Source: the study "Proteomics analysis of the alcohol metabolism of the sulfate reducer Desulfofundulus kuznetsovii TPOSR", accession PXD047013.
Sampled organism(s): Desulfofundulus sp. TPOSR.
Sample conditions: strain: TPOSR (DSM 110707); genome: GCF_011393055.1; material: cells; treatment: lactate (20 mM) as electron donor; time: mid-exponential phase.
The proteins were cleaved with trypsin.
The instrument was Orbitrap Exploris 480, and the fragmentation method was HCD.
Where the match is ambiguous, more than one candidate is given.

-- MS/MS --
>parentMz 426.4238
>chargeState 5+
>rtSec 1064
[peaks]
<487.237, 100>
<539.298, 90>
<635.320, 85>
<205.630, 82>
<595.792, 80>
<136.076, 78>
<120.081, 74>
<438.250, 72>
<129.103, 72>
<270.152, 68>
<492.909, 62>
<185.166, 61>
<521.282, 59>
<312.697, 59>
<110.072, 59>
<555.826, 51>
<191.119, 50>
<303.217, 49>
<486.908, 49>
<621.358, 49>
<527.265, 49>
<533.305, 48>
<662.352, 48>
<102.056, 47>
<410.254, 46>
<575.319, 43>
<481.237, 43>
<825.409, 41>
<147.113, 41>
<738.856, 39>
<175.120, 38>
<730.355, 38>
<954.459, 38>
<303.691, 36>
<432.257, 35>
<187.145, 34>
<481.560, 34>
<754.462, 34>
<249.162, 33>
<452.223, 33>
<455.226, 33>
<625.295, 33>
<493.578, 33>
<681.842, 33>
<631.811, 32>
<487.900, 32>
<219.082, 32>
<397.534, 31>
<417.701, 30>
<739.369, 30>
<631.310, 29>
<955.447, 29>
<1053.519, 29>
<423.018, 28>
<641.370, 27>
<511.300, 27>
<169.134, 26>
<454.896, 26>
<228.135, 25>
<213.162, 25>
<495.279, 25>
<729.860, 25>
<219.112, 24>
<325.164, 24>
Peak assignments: [(175.120, "y1 +R"), (303.217, "y2 +K"), (432.257, "y3 +E"), (533.305, "y4 +T"), (662.352, "y5 +E"), (825.409, "y6 +Y"), (954.459, "y7 +E"), (1053.519, "y8 +V"), (527.265, "y8^2"), (595.792, "y9^2 +H"), (397.534, "y9^3"), (631.310, "y10^2 +A"), (681.842, "y11^2 +T"), (454.896, "y11^3"), (738.856, "y12^2 +N"), (492.909, "y12^3"), (325.164, "b3 +(-18.01)-ERG"), (438.250, "b4 +I"), (539.298, "b5 +T"), (270.152, "b5^2"), (729.860, "y12-H2O^2"), (730.355, "y12-NH3^2"), (521.282, "b5-H2O"), (410.254, "a4"), (511.300, "a5"), (423.018, "precursor-NH3^5"), (228.135, "internal-IN"), (102.056, "imm. E"), (110.072, "imm. H"), (136.076, "imm. Y"), (455.226, "y11^3 M+1"), (631.811, "y10^2 M+1")]
Best candidate: (-18.01)-ERGITINTAHVEYETEKR
Confidence: likely